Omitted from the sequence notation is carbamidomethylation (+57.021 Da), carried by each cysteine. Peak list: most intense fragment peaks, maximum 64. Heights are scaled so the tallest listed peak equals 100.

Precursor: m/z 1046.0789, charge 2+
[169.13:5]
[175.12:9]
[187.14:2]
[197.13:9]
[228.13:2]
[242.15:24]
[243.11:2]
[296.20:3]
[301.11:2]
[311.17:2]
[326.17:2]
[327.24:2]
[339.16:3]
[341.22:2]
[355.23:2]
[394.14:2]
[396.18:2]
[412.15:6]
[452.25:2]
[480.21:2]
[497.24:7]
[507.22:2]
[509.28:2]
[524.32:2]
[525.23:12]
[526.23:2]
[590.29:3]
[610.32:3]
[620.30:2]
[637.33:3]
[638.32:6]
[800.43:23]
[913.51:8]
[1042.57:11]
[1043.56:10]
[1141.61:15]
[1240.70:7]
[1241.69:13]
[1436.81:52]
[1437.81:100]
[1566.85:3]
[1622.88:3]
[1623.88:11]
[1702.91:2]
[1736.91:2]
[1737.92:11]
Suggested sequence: GALLNGEPVVVELPIANTER (prob. 0.99)
Elemental formula: C92H155N25O30 | Precursor mass error: +2.9 ppm | Matched intensity: 50% | Backbone bonds with an ion: 11 of 19 | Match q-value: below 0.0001 | Neutral mass: 2090.143 Da | Order not fixed by the main ion series: G1-L3, G6-E7, P8-V9, P14-I15, A16-E19
Ion assignments:
m/z 1436.81: y_13+
m/z 242.15: b_3+
m/z 800.43: y_7+
m/z 1141.61: y_10+
m/z 1042.57: y_9+
m/z 175.12: y_1+
m/z 197.13: internal PV
m/z 913.51: y_8+
m/z 1240.70: y_11+
m/z 638.32: b_7-NH3+
m/z 169.13: internal PV-CO
m/z 296.20: internal PVV
m/z 590.29: y_5+
m/z 637.33: b_7-H2O+
m/z 1622.88: y_15+
m/z 509.28: b_6-NH3+
m/z 1736.91: y_16+
m/z 326.17: internal EPV
m/z 228.13: internal LN
m/z 341.22: internal LLN
m/z 301.11: internal NGE
m/z 355.23: b_4+
m/z 452.25: b_5-NH3+
m/z 327.24: a_4+

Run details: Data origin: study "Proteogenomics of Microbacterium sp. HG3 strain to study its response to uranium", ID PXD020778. The sample is from Microbacterium sp. Recorded for this sample: strain: HG3. Protein digestion was performed with trypsin. Instrument: Q Exactive HF.